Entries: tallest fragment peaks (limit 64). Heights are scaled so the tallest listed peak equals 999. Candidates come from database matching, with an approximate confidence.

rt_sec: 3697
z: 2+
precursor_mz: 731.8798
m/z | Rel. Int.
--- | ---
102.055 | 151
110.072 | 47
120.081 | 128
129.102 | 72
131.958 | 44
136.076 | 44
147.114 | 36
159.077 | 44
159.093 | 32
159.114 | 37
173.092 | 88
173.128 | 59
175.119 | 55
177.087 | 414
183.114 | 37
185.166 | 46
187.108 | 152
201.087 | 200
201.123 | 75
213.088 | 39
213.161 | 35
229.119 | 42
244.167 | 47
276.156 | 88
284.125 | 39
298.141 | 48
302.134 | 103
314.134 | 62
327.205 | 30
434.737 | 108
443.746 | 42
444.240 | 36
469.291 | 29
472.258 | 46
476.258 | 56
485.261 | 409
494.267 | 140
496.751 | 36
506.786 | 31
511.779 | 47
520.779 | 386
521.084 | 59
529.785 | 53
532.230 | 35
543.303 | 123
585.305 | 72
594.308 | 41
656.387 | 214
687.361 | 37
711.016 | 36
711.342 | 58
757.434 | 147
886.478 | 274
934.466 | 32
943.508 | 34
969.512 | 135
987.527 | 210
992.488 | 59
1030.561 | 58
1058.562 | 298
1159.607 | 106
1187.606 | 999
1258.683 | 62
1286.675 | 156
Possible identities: {"RWTVLTETAEVSA": 0.99}
Modifications: none | Formula: C64H103N17O22 | Monoisotopic mass: 1461.7464 Da | Precursor mass error: -0.9 ppm | Explained intensity: 83% | Protein match: Small ribosomal subunit protein uS17 (rpsQ, A1B036) | Location: 70-82 | Precursor neutral mass: 1461.745 Da | Residues the ladder does not order: R1-T3
Assigned peaks:
ion	m/z
b10	1187.606
y2	177.087
b8-H2O++	485.261
b9-H2O++	520.779
b9	1058.562
b7	886.478
b5	656.387
b8	987.527
AE internal	201.087
b11	1286.675
VS internal	187.108
imm E	102.055
b6	757.434
b8++	494.267
b8-H2O	969.512
b4	543.303
b7-H2O++	434.737
a10	1159.607
ETA internal	302.134
TA internal	173.092
y3	276.156
TV internal	201.123
b10-H2O++	585.305
a11	1258.683
TV-CO internal	173.128
a9	1030.561
b9++	529.785
VL-CO internal	185.166
y2-H2O	159.077
EV internal	229.119
b7++	443.746
b10++	594.308
ETA-H2O internal	284.125
VS-CO internal	159.114
TV-H2O internal	183.114
b12++	687.361
b3	444.240
VL internal	213.161
imm W	159.093

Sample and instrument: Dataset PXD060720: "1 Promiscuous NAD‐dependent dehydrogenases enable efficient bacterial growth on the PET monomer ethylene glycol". The material is from Paracoccus denitrificans SD1. Sample details: material: cells. Proteolysis was carried out with trypsin. Acquisition: HCD on Orbitrap Exploris 480.